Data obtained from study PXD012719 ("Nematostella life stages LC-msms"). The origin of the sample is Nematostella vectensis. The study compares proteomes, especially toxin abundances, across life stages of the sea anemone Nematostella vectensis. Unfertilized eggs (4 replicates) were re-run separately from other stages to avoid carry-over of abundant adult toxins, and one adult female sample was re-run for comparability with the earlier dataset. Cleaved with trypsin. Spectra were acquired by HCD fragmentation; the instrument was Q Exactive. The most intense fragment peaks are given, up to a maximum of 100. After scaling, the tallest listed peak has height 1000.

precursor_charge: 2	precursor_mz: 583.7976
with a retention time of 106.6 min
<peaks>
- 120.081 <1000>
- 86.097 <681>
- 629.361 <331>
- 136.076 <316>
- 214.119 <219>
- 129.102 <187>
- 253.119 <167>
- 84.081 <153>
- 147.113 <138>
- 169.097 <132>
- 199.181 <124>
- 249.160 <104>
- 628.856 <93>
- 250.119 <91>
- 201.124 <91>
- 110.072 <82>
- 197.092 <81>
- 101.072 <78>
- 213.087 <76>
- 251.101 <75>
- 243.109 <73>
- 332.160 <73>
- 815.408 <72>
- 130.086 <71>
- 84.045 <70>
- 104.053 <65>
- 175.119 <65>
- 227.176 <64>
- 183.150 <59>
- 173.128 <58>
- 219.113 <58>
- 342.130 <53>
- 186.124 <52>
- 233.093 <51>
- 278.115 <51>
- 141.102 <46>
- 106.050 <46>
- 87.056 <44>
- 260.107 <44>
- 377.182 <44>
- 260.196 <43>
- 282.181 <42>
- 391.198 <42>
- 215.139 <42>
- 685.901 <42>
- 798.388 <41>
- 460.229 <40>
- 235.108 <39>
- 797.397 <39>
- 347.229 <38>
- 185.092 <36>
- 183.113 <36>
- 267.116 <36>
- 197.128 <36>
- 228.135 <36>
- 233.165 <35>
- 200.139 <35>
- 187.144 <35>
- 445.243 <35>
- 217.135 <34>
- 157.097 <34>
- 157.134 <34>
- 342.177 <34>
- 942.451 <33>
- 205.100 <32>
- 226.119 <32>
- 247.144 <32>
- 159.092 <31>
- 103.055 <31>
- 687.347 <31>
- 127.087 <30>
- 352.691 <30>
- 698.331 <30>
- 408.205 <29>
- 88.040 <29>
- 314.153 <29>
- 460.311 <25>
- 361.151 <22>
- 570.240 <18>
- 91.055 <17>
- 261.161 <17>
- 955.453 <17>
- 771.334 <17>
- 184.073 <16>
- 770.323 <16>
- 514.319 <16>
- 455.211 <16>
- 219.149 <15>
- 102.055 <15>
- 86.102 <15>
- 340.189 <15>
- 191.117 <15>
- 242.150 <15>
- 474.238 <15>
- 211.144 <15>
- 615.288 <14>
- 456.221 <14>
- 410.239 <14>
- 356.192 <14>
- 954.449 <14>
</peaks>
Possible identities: {"VTMQLNQVFS": "99%"}
Mods: none
Elemental formula: C51H83N13O16S
Calculated mass: 1165.5801 Da
Precursor error: +0.4 ppm
Matched intensity: 40%
From protein: GMP reductase (NEMVEDRAFT_v1g111108, A7SAK8)
Taxon: Nematostella vectensis
Observed mass: 1165.581 Da
Stretches of unproven order: V1-T2, L5-N6
Peak annotations:
- 84.045: imm(Q-NH3)
- 86.097: imm(L/I)
- 87.056: imm(N)
- 88.040: y(1)-H2O+
- 101.072: imm(Q)
- 104.053: imm(M)
- 106.050: y(1)+
- 120.081: imm(F)
- 173.128: a(2)+
- 183.113: b(2)-H2O+
- 201.124: b(2)+
- 235.108: y(2)-H2O+
- 253.119: y(2)+
- 314.153: b(3)-H2O+
- 332.160: b(3)+
- 342.177: internal NQV
- 356.192: internal QLN
- 460.229: b(4)+
- 474.238: internal TMQL
- 687.347: b(6)+
- 797.397: b(7)-H2O+
- 798.388: b(7)-NH3+
- 815.408: b(7)+